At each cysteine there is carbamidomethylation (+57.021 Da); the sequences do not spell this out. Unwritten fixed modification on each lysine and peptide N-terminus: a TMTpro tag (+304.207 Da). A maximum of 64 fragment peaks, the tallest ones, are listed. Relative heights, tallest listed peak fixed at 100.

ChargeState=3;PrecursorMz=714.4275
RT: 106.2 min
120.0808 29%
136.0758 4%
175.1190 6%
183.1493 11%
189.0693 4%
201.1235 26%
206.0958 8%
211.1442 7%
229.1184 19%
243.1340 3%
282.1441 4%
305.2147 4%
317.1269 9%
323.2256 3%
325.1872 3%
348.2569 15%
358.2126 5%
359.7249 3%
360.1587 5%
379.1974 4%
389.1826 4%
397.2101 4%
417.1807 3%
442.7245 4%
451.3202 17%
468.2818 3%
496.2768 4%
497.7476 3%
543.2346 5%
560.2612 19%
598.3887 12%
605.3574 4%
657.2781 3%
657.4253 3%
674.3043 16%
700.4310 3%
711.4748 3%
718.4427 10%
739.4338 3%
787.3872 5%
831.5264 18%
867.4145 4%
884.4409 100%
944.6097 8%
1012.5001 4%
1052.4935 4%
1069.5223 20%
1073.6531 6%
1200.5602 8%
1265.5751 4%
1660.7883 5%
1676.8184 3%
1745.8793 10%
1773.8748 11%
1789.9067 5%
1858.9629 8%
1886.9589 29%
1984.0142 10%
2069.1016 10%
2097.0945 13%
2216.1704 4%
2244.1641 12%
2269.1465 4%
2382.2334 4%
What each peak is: {"120.0808": "immonium F", "305.2147": "tag ion", "348.2569": "a1", "451.3202": "y1", "598.3887": "y2", "605.3574": "b3", "700.4310": "b4-H2O", "711.4748": "y3", "718.4427": "b4", "831.5264": "b5", "944.6097": "b6", "1073.6531": "b7"}
Candidates, best first: {"AQTLLLEVEEIFK": "high, 99%"}
Molecular formula: C87[13C]14H167N17[15N]4O28
Theoretical neutral mass: 2140.2641 Da
Precursor error: -1.6 ppm
Share of listed intensity explained: 22%
Cleavages seen: 8 of 12
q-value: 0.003
Source protein: Ectonucleoside triphosphate diphosphohydrolase 5 (Entpd5, Q6P6S9)
Location: 140-152
Protein's organism: Rattus norvegicus
Neutral mass: 2140.261 Da
Residues the ladder does not order: A1-T3, V8-E10

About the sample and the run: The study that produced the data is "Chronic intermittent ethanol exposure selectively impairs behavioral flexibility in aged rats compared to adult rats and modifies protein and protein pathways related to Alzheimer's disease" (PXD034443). The sample originates from Rattus norvegicus. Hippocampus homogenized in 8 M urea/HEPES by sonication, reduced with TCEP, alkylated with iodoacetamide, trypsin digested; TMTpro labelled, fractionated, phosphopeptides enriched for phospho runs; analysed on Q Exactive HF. Sample details: material: hippocampus; time: aged (70 weeks old at start); tmt mix: ethanol gavage and water gavage rats; fraction: 6. Proteins were cut into peptides with trypsin. These spectra were measured on Q Exactive HF.